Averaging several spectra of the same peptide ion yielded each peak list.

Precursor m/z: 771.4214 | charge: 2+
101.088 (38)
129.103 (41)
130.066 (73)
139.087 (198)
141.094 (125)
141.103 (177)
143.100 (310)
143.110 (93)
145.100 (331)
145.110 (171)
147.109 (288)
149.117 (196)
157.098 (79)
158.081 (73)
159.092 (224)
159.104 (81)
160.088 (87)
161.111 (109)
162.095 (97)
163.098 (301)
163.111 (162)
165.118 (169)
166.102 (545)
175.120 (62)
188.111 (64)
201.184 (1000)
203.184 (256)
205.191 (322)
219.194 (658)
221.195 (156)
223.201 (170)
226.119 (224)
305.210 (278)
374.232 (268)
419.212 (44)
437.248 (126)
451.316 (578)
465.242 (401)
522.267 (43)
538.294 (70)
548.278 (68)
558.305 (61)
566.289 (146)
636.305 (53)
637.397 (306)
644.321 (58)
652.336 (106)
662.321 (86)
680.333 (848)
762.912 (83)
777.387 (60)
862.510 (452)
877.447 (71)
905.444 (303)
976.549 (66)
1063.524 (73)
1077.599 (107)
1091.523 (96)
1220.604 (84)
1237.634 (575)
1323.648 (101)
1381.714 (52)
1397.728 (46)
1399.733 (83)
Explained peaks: 451.32 y1 +K[iTRAQ8plex]; 637.40 y2 +W; 862.51 y4 +PQ; 976.55 y5 +N; 1077.60 y6 +T; 465.24 b1 +[iTRAQ8plex]-C[Carbamidomethyl]; 566.29 b2 +T; 680.33 b3 +N; 777.39 b4 +P; 905.44 b5 +Q; 1091.52 b6 +W; 548.28 b2-H2O; 662.32 b3-H2O; 437.25 a1; 538.29 a2; 652.34 a3; 877.45 a5; 1063.52 a6; 762.91 parent-NH3(2+); 159.09 imm(W); 305.21 whole tag
Proposed peptides: {"[iTRAQ8plex]-C[Carbamidomethyl]TNPQWK[iTRAQ8plex]": 0.99}
PTMs: an iTRAQ 8-plex tag on the N-terminus, carbamidomethylation on C1 and an iTRAQ 8-plex tag on K7; Elemental formula: C54[13C]14H108N18[15N]2O18S; Calculated monoisotopic mass: 1540.8282 Da; Cleavages seen: 6 of 6; Source protein: Phosphoenolpyruvate carboxykinase (ATP) (pckA, P22259); Taxon: Escherichia coli

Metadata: Species: Escherichia coli. Fragmentation was carried out by HCD.